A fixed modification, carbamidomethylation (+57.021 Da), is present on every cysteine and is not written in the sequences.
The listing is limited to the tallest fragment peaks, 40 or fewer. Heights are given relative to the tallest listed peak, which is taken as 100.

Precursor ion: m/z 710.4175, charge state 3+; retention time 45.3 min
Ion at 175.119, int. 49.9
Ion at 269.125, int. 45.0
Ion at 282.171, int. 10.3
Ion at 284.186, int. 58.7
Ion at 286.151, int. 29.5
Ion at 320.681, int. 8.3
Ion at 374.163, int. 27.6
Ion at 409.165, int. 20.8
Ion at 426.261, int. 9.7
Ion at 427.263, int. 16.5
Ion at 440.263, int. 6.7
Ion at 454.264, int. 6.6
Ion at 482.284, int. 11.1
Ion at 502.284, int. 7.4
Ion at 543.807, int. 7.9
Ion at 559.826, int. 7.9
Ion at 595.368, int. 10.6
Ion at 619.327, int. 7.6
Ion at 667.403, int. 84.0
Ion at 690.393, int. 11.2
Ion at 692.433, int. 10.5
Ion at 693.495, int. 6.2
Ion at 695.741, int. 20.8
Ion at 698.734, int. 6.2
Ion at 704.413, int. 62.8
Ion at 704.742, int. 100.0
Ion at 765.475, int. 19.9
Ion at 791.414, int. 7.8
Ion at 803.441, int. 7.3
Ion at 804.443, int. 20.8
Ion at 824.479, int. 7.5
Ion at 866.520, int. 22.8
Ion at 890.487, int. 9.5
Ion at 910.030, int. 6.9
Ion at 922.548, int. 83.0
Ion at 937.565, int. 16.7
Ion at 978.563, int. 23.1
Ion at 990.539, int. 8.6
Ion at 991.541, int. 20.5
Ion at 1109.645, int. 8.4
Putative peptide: ERPTRPAVLTAATGLLLGHR
Match confidence: 0.99
Modifications: none; Calculated mass: 2128.2229 Da; Cleavages seen: 11 of 19; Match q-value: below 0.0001; Species: Myxococcus xanthus; Neutral mass: 2128.231 Da
Fragment ions: 175.119 y1, 482.284 y4, 595.368 y5, 765.475 y7, 866.520 y8, 937.565 y9, 1109.645 y11, 922.548 y18++, 667.403 y19+++, 286.151 b2, 320.681 b5++, 454.264 b8++, 824.479 b16++, 269.125 b2-NH3, 791.414 b7-NH3, 890.487 b8-NH3, 502.284 b9-NH3++, 704.413 parent-H2O+++, 704.742 parent-NH3+++

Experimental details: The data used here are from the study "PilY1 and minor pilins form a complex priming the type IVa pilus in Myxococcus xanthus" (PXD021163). Source species: Myxococcus xanthus DK 1622. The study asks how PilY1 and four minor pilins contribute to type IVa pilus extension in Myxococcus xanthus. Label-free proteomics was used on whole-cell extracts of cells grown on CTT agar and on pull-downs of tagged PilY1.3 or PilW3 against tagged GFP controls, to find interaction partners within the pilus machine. Sample conditions: strain: DK1622 derivative. Proteolysis: trypsin. Mass spectrometer used: Q Exactive.